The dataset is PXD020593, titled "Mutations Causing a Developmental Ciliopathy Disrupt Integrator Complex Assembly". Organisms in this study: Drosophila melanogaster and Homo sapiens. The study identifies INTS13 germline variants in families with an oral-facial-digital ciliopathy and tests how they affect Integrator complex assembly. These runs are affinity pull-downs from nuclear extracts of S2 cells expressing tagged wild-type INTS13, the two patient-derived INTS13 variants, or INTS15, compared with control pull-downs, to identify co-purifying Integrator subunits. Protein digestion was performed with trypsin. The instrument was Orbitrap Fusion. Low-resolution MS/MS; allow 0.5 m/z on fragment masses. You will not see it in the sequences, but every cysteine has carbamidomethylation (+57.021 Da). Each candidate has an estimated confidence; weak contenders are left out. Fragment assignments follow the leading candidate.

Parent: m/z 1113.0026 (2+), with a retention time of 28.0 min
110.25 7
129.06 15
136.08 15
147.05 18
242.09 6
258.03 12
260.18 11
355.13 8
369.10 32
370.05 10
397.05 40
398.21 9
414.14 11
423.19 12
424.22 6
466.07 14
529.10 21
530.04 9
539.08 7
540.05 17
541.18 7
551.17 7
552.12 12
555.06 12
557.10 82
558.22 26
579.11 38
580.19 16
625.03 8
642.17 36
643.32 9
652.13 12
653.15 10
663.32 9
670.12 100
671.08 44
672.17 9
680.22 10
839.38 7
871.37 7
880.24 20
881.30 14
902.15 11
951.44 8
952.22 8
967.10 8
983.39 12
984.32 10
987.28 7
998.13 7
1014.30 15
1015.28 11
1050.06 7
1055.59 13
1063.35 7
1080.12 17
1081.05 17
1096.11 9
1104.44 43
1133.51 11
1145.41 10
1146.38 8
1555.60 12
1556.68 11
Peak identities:
y1 +K: 147.05
y2 +L: 260.18
y3 +Y: 423.19
y4 +E: 552.12
y5 +Q: 680.22
y8 +GNY: 1014.30
y9 +M: 1145.41
y13: 1555.60
y18^2: 1055.59
b4: 397.05
b5 +C: 557.10
b6 +L: 670.12
b8 +PI: 880.24
b9 +A: 951.44
y1-H2O: 129.06
b5-H2O: 539.08
b5-NH3: 540.05
b6-H2O: 652.13
b10-NH3: 1063.35
a4: 369.10
a5: 529.10
a6: 642.17
y16^2 or b17^2: 983.39
imm(Y): 136.08
b4 13C: 398.21
b5-NH3 13C: 541.18
b5 13C: 558.22
b6 13C: 671.08
b8 13C: 881.30
y8 13C: 1015.28
y9 13C: 1146.38
y13 13C: 1556.68
Rank 1: DSGHCLPIAEMGNYQEYLK (confidence 99%)
PTMs: only the fixed ones
Elemental formula: C96H145N25O32S2
Monoisotopic mass: 2223.9929 Da
Mass error: -1.0 ppm
Matched intensity: 64%
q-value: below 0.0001
Source protein: Integrator complex subunit 6 (IntS6, Q9W485)
Species: Drosophila melanogaster
Order not fixed by the main ion series: S2-H4, P7-I8, G12-Y14